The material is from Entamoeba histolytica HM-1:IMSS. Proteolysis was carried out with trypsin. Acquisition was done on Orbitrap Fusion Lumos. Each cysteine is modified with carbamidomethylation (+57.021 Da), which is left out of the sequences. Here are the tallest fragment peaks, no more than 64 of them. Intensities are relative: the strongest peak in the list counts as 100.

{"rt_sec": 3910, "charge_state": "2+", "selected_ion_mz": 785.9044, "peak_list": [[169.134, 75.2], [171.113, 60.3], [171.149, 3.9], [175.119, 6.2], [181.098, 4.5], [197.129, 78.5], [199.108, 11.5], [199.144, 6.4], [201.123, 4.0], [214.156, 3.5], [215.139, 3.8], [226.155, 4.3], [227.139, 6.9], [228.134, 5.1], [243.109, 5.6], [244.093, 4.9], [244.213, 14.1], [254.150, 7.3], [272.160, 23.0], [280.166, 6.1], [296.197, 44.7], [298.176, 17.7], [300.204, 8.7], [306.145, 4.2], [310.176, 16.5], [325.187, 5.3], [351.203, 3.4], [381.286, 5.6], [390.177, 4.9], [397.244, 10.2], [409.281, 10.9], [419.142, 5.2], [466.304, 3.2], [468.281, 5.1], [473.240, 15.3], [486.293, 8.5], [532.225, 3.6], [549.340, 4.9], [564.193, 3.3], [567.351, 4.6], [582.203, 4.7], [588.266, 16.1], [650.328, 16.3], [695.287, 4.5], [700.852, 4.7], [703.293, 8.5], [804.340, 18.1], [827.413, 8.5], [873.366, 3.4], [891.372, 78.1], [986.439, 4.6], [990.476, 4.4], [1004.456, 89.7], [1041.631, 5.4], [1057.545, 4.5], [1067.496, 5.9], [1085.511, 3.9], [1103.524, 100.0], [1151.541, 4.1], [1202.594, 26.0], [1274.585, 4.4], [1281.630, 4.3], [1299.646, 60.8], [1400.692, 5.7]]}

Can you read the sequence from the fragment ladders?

In neutral form, the 2+ precursor at m/z 785.9044 has a mass of 1569.794 Da.

Reading the y ions from the C-terminus, with water plus a proton (19.018) as the start:
y2 310.176: +291.158 = a gap that could be K + Y
y3 473.240: +163.064 = Y
y4 588.266: +115.026 = D
y5 703.293: +115.027 = D
y6 804.340: +101.047 = T
y7 891.372: +87.032 = S
y8 1004.456: +113.084 = L/I
y9 1103.524: +99.068 = V
y10 1202.594: +99.070 = V
y11 1299.646: +97.052 = P
y12 1400.692: +101.046 = T
From the final y ion to the full peptide (MH+): 170.11 = a gap that could be A + V, or G + L/I

The b series is read from the N-terminus and starts from a proton (1.007):
b2 171.113: +170.106 = a gap that could be A + V, or G + L/I
b3 272.160: +101.047 = T
b5 468.281: +196.121 = a gap that could be P + V
b6 567.351: +99.070 = V

That gives (170.106 Da)TPVVLSTDDY(291.158 Da); these steps do not settle the rest. Read L as L or I.

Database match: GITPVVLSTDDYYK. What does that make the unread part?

170.106 Da is GI, whose residues add up to 170.106.
291.158 Da is YK, whose residues add up to 291.158.
Its calculated mass is 1569.793 Da, and the precursor gives 1569.794.

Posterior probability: 99%
Assignments: 1103.524 y9, 1004.456 y8, 197.129 int(PV), 891.372 y7, 169.134 int(PV-CO), 1299.646 y11, 171.113 b2, 296.197 int(PVV), 1202.594 y10, 272.160 b3, 804.340 y6, 298.176 int(TPV), 310.176 y2, 650.328 y11++, 588.266 y4, 473.240 y3, 199.108 int(TP), 409.281 int(PVVL), 397.244 int(TPVV), 703.293 y5, 254.150 b3-H2O, 199.144 int(VV), 280.166 int(TPV-H2O), 1400.692 y12, 419.142 int(STDD), 468.281 b5, 549.340 b6-H2O, 700.852 y12++, 567.351 b6, 986.439 y8-H2O, 181.098 int(TP-H2O), 1281.630 y11-H2O, 201.123 int(LS), 171.149 int(VV-CO), 1085.511 y9-H2O, 215.139 int(IT), 873.366 y7-H2O, 351.203 b4-H2O